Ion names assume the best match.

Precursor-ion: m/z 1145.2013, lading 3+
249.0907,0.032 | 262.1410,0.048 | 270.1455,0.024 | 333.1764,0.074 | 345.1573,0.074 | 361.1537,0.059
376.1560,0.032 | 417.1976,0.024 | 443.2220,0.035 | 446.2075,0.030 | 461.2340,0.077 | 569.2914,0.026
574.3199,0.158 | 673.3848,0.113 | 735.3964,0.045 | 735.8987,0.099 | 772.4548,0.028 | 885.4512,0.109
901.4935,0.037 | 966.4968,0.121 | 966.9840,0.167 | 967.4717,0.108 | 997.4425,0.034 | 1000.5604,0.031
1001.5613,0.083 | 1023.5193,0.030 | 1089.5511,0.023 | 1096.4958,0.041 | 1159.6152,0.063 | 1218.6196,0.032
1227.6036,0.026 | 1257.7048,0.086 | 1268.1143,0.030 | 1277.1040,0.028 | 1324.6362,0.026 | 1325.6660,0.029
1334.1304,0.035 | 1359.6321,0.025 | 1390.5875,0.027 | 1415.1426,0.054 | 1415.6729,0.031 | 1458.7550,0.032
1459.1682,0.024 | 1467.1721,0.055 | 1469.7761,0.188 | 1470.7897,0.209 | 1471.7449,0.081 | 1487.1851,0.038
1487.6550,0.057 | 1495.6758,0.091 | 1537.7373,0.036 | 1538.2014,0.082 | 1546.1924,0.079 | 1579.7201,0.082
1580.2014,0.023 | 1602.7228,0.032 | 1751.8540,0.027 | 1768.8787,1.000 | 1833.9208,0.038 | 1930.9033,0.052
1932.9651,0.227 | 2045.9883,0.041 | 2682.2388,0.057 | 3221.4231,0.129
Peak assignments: 262.1410 = y2; 333.1764 = y3; 461.2340 = y4; 574.3199 = y5; 673.3848 = y6; 772.4548 = y7; 901.4935 = y8; 1000.5604 = y9; 1257.7048 = y11; 1469.7761 = y13; 735.3964 = y13++; 1768.8787 = y16; 966.4968 = y17++; 345.1573 = b3; 446.2075 = b4; 1487.1851 = b26++; 443.2220 = y4-H2O; 1751.8540 = y16-NH3; 569.2914 = int(PDKEV); 1470.7897 = y13 isotope
Best match: NVMTGSYNNNFM[+15.9949]IYPSDPDKEVEVVLQADK (prob. 0.80); else NVM[+15.9949]TGSYNNNFMIYPSDPDKEVEVVLQADK (prob. 0.10)
These differ only in where the modification sits.

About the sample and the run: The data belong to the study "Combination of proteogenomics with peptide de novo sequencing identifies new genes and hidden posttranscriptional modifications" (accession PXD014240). The analysed material came from Sordaria macrospora. Sample conditions: strain: R19027 (wild type); genotype: wild type; genome: PRJNA391581; material: mycelium; time: 7 days; medium: BMM liquid medium; method: trypsin digestion, pH 8. Enzymatic digestion was performed using trypsin.